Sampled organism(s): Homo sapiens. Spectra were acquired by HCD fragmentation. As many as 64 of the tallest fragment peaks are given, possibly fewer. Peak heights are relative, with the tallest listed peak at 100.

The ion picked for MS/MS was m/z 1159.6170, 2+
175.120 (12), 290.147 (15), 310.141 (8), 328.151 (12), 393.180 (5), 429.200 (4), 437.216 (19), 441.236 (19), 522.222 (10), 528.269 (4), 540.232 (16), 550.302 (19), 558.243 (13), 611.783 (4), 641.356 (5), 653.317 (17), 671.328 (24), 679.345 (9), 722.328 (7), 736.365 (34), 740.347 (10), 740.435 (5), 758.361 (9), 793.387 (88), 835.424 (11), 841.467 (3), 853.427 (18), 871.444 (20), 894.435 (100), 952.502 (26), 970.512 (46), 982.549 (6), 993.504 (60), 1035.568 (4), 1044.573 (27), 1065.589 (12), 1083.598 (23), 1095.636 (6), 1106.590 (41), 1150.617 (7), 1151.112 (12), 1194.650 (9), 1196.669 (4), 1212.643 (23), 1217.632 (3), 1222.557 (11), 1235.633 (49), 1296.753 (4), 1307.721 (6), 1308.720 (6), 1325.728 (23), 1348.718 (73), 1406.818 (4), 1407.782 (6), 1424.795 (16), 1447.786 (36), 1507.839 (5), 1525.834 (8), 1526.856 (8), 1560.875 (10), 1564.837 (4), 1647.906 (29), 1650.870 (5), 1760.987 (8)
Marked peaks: y1 +R = 175.120, y2 +D = 290.147, y3 +F = 437.216, y4 +L = 550.302, y5 +E = 679.345, y6 +G = 736.365, y7 +G = 793.387, y8 +T = 894.435, y9 +V = 993.504, y10 +L = 1106.590, y11 +E = 1235.633, y12 +L = 1348.718, y13 +V = 1447.786, y14 +L = 1560.875, y15 +S = 1647.906, y16 +I = 1760.987, y19++ +PTE = 1044.573, b3 +ETP = 328.151, b4 +T = 429.200, b5 +E = 558.243, b6 +I = 671.328, b7 +S = 758.361, b8 +L = 871.444, b9 +V = 970.512, b10 +L = 1083.598, b11 +E = 1212.643, b12 +L = 1325.728, b13 +V = 1424.795, b14 +T = 1525.834, y11-H2O = 1217.632, y19-H2O++ = 1035.568, b3-H2O = 310.141, b5-H2O = 540.232, b6-H2O = 653.317, b7-H2O = 740.347, b8-H2O = 853.427, b9-H2O = 952.502, b10-H2O = 1065.589, b12-H2O = 1307.721, b14-H2O = 1507.839, precursor-H2O++ = 1150.617, precursor-NH3++ = 1151.112, int PTEI = 441.236, int PTEIS = 528.269, int PTEISL = 641.356, b12-H2O isotope = 1308.720
Match: ETPTEISLVLELVTGGELFDR
Chance of being right: 0.99
Lower-ranked matches: none
Calculated monoisotopic mass: 2317.2053 Da; Error: +6.1 ppm; Share of listed intensity explained: 90%; Bond coverage: 19 of 20; Protein match: Calcium/calmodulin-dependent protein kinase type IV (CAMK4, Q16566); Position in protein: 109-129